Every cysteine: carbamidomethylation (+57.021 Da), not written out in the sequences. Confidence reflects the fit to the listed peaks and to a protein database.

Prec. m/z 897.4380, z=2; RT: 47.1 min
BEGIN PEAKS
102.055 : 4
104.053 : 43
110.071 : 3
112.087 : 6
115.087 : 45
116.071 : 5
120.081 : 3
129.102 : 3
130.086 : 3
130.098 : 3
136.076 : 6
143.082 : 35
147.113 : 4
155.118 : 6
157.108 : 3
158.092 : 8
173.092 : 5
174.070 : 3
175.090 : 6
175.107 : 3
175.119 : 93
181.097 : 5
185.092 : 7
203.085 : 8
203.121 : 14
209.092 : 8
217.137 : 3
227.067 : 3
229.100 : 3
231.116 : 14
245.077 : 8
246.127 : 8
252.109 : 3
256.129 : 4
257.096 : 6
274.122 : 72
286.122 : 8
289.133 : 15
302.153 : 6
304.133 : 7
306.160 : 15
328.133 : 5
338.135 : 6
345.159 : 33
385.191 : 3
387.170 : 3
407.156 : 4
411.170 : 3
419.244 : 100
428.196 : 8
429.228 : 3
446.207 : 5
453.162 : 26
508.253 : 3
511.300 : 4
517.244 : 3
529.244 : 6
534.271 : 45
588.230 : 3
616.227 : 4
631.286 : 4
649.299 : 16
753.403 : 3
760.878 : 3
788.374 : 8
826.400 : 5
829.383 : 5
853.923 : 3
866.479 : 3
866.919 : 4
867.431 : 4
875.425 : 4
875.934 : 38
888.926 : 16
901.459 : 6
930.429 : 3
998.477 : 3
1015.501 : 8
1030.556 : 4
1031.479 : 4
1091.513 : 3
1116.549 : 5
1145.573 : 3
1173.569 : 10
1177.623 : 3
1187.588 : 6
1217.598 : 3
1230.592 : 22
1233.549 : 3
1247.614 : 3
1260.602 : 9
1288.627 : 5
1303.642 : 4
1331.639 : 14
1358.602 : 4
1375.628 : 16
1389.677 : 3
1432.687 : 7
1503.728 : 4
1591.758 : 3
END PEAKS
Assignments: 175.119 -> y1, 306.160 -> y2, 419.244 -> y3, 534.271 -> y4, 649.299 -> y5, 1247.614 -> y11, 760.878 -> y14++, 826.400 -> y15++, 143.082 -> b1, 274.122 -> b2, 345.159 -> b3, 446.207 -> b4, 1145.573 -> b11, 1260.602 -> b12, 1375.628 -> b13, 157.108 -> y1-H2O, 158.092 -> y1-NH3, 289.133 -> y2-NH3, 517.244 -> y4-NH3, 631.286 -> y5-H2O, 788.374 -> y6-NH3, 901.459 -> y7-NH3, 1015.501 -> y8-NH3, 508.253 -> y8-NH3++, 1116.549 -> y9-NH3, 1173.569 -> y10-NH3, 1230.592 -> y11-NH3, 1331.639 -> y12-NH3, 1432.687 -> y13-NH3, 1503.728 -> y14-NH3, 428.196 -> b4-H2O, 529.244 -> b5-H2O, 1358.602 -> b13-NH3, 115.087 -> a1, 246.127 -> a2, 888.926 -> p-NH3++, 173.092 -> int AT, 175.090 -> int MA-CO, 203.085 -> int MA, 286.122 -> int MAT-H2O, 304.133 -> int MAT, 104.053 -> imm(M), 112.087 -> imm(R-NH3)
Peptide: [+43.0058]-VMATTGGTNLRDDIMR (almost certain, 99%)
Molecular formula: C71H124N24O26S2 | Theoretical neutral mass: 1792.8560 Da | Error: +3.0 ppm | Organism: Homo sapiens

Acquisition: Organism of origin: Homo sapiens. The sample: clinical group: histologically normal; time: adult; material: CD4+ T cells; extract: basic reversed-phase peptide fractionation; method: basic reversed-phase fractionation, LTQ Orbitrap Velos; fraction: 06. Proteolytic enzyme: trypsin. Which fragmentation method? HCD.